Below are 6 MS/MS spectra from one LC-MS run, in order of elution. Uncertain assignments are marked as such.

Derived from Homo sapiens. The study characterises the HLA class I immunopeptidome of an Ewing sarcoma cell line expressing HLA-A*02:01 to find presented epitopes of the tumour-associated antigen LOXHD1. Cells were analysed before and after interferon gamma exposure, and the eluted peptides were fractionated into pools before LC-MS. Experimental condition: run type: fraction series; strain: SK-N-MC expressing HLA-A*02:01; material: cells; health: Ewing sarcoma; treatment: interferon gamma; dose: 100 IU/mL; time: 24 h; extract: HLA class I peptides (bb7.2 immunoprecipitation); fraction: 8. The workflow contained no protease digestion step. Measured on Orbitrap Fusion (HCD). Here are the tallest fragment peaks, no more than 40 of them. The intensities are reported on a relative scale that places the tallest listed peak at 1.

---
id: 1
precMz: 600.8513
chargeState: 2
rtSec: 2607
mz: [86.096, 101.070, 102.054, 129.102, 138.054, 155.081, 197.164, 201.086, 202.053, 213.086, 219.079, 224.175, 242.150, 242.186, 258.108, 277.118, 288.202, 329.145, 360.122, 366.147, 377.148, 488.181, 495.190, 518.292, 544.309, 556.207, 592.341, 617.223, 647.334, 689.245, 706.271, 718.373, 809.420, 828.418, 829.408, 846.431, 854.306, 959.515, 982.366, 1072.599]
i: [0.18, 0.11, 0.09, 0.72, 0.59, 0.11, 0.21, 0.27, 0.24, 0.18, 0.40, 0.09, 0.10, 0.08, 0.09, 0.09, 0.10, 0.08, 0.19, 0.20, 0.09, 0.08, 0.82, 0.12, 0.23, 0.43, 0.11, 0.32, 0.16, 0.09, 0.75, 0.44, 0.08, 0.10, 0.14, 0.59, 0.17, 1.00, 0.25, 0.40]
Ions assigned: 288.202 = y2, 518.292 = y4, 647.334 = y5, 718.373 = y6, 846.431 = y7, 959.515 = y8, 1072.599 = y9, 242.186 = b2, 828.418 = y7-18, 829.408 = y7-17, 224.175 = b2-18, 592.341 = prec-17(2+), 329.145 = int QAE, 86.096 = imm(L/I), 101.070 = imm(Q), 102.054 = imm(E)
Proposed peptide: KLLQAETERL - very strong
Mass error: +0.5 ppm
Bonds covered: 7 of 9
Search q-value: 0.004

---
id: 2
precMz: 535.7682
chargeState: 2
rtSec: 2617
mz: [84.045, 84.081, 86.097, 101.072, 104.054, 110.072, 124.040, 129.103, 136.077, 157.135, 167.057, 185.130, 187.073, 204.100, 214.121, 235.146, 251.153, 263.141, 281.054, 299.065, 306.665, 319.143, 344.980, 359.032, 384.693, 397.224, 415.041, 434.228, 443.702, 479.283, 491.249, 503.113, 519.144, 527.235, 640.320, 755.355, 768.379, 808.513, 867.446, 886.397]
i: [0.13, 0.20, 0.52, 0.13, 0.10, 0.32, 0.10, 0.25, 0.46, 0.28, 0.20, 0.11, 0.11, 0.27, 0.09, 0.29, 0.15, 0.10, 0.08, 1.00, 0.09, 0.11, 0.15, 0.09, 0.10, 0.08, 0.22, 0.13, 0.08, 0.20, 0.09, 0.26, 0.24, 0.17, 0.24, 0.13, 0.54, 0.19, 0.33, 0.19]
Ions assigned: none
Proposed peptide: no confident match

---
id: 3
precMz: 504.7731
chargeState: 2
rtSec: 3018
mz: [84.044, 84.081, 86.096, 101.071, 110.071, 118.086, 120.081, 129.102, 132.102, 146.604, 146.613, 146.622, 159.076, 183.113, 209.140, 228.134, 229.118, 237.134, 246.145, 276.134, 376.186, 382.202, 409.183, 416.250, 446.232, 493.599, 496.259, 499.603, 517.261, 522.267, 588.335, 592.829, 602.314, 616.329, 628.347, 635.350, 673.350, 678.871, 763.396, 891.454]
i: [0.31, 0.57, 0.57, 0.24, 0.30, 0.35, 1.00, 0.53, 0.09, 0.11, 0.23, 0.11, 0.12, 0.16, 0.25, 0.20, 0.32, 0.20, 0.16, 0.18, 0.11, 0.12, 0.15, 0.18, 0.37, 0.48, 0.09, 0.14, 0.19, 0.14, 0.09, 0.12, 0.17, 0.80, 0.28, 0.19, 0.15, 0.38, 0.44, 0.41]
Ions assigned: 118.086 = y1, 246.145 = y2, 517.261 = b5, 616.329 = b6, 763.396 = b7, 382.202 = b7(2+), 891.454 = b8, 446.232 = b8(2+), 228.134 = y2-18, 229.118 = y2-17, 376.186 = y3-17, 588.335 = a6, 496.259 = prec-17(2+), 84.044 = imm(E-18), 84.081 = imm(K-17), 101.071 = imm(Q), 120.081 = imm(F)
Proposed peptide: KTSAEVFQV - strong
Mass error: +2.9 ppm
Bonds covered: 4 of 8
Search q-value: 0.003

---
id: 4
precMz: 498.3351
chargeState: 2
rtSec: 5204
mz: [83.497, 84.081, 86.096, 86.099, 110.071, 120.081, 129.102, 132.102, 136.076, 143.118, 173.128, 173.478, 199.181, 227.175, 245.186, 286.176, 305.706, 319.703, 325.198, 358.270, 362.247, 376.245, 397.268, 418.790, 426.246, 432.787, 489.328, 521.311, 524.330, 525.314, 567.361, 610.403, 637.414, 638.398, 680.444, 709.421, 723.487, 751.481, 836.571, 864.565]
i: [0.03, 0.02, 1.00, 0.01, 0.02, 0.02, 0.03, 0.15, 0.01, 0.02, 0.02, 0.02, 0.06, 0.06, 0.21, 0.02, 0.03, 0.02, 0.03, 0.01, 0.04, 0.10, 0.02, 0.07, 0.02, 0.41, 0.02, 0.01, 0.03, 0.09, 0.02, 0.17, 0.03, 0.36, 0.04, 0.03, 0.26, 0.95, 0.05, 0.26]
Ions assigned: 132.102 = y1, 245.186 = y2, 358.270 = y3, 325.198 = b3, 426.246 = b4, 525.314 = b5, 638.398 = b6, 319.703 = b6(2+), 751.481 = b7, 376.245 = b7(2+), 864.565 = b8, 432.787 = b8(2+), 227.175 = y2-18, 610.403 = a6, 723.487 = a7, 836.571 = a8, 489.328 = prec-18(2+), 567.361 = int PRTVL, 680.444 = int PRTVLL, 86.096 = imm(L/I)
Proposed peptide: APRTVLLLL - strong
Mass error: +1.8 ppm
Bonds covered: 6 of 8
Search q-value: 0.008

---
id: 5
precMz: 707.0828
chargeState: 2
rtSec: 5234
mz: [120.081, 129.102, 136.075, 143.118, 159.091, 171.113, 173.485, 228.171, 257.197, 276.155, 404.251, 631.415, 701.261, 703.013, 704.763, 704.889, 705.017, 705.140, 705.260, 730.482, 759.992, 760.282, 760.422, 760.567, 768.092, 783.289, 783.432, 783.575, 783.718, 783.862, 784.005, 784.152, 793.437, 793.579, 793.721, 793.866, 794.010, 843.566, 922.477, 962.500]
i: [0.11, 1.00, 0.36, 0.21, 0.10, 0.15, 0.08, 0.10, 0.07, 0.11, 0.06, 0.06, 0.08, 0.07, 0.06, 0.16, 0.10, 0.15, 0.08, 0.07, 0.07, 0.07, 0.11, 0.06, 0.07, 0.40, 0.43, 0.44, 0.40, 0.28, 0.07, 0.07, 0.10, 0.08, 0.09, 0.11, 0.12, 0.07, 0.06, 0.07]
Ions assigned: none
Proposed peptide: not identified

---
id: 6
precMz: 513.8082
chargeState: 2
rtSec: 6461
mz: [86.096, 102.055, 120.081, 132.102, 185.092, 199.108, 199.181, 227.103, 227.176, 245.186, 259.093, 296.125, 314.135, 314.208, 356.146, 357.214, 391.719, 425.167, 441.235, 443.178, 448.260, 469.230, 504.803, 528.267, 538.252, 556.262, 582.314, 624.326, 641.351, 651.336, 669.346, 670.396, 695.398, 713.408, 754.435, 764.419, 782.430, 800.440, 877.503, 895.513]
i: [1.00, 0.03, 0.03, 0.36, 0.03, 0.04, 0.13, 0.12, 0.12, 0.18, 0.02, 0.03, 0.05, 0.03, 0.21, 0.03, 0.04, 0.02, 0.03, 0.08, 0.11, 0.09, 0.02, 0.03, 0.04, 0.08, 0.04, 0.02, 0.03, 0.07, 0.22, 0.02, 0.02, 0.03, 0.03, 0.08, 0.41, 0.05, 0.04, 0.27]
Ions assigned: 132.102 = y1, 245.186 = y2, 185.092 = b2, 314.135 = b3, 443.178 = b4, 556.262 = b5, 669.346 = b6, 782.430 = b7, 895.513 = b8, 227.176 = y2-18, 296.125 = b3-18, 425.167 = b4-18, 538.252 = b5-18, 651.336 = b6-18, 764.419 = b7-18, 877.503 = b8-18, 528.267 = a5, 641.351 = a6, 754.435 = a7, 504.803 = prec-18(2+), 199.108 = int PE-28, 227.103 = int PE, 259.093 = int EE, 356.146 = int PEE, 469.230 = int PEEL, 582.314 = int PEELL, 695.398 = int PEELLI, 86.096 = imm(L/I), 102.055 = imm(E)
Proposed peptide: SPEELLILL - strong
Mass error: +1.0 ppm
Bonds covered: 7 of 8